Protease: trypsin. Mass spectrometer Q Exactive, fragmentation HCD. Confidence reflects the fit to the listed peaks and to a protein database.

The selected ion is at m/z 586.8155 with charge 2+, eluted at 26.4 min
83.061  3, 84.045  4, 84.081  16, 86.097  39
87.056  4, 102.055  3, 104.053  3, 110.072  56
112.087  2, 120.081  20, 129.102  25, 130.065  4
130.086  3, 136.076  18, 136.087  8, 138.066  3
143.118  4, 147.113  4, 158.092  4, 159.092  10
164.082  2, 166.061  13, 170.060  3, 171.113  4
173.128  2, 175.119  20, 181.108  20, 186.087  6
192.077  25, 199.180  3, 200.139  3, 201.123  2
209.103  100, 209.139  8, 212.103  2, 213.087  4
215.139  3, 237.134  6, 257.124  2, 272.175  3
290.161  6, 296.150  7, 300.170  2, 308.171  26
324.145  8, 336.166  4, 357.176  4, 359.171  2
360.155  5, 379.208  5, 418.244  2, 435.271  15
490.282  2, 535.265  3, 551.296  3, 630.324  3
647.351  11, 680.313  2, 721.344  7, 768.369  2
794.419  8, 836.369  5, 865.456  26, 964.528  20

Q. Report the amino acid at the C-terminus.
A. Arginine, i.e. R.

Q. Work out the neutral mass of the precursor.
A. 1171.616 Da. Working: subtract the proton mass 1.00728 from the m/z, then multiply by 2.

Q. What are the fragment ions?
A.
m/z 86.097: Imm-L/I
m/z 110.072: Imm-H
m/z 112.087: Imm-R-NH3
m/z 120.081: Imm-F
m/z 143.118: int. VA-CO
m/z 158.092: y1-NH3
m/z 171.113: int. VA
m/z 175.119: y1
m/z 181.108: a2
m/z 209.103: b2
m/z 209.139: int. HV-CO
m/z 213.087: int. PD
m/z 237.134: int. HV
m/z 290.161: b3-H2O
m/z 308.171: b3
m/z 360.155: int. FPD
m/z 379.208: b4
m/z 418.244: y3-NH3
m/z 435.271: y3
m/z 551.296: y9++
m/z 630.324: y5-NH3
m/z 647.351: y5
m/z 794.419: y6
m/z 865.456: y7
m/z 964.528: y8

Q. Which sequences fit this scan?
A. {"AHVAFPDFLR": "99%"}
Another precursor seems to contribute: HWLENIKDWC[Carbamidomethyl]ISR, charge 3, m/z 586.29; its peaks: b2 324.145, y4 535.265, b5 680.313, y5 721.344, y6 836.369